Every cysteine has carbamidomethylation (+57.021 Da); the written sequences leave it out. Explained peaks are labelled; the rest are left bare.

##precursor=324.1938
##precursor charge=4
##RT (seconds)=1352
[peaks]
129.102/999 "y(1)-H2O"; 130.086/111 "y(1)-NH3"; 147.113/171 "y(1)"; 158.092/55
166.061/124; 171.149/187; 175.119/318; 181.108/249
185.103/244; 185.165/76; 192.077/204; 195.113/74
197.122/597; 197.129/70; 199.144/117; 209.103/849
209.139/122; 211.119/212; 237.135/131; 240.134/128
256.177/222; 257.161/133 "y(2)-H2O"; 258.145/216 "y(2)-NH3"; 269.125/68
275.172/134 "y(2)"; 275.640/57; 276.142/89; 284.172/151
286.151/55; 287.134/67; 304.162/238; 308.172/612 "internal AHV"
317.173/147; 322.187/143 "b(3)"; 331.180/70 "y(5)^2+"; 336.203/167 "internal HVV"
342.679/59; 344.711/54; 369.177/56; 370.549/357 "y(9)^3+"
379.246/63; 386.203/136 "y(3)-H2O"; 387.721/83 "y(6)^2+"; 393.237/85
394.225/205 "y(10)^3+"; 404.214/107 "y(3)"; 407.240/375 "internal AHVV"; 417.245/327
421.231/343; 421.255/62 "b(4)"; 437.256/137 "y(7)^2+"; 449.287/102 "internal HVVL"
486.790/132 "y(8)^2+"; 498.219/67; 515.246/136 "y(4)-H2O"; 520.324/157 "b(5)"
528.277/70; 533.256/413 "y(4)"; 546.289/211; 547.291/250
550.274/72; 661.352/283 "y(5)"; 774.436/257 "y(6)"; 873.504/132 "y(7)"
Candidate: IAHVVLKEEQK (99%)
Monoisotopic mass: 1292.7452 Da | Mass error: +0.7 ppm | Backbone bonds with an ion: 10 of 10 | Organism: Homo sapiens

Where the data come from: The biological source of the sample is Homo sapiens. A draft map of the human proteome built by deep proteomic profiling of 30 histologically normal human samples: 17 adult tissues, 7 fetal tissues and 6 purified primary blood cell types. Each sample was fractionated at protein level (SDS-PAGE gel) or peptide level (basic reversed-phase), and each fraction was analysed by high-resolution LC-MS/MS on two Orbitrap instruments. Sample conditions: clinical group: histologically normal; time: fetal; material: gut; extract: basic reversed-phase peptide fractionation; method: basic reversed-phase fractionation, LTQ Orbitrap Elite; fraction: 10. Protein digestion was performed with trypsin. Fragmentation: HCD.